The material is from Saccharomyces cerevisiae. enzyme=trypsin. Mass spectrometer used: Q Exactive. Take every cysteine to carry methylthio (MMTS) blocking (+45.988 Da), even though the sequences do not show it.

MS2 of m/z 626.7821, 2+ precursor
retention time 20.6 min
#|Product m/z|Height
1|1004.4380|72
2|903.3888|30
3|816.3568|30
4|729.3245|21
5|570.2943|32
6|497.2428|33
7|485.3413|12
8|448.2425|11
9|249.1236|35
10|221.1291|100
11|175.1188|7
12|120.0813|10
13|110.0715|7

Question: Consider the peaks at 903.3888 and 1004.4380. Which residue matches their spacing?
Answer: Gap 101.0492: threonine (T), residue mass 101.0477.

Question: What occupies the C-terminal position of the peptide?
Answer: The residue is arginine (R).

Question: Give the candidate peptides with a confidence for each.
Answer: TFTSSSSNHER
P(correct): 99%

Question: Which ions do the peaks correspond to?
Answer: a2 = 221.1291; y9 = 1004.4380; b2 = 249.1236; y7 = 816.3568; y8 = 903.3888; y6 = 729.3245; imm(F) = 120.0813; y1 = 175.1188; imm(H) = 110.0715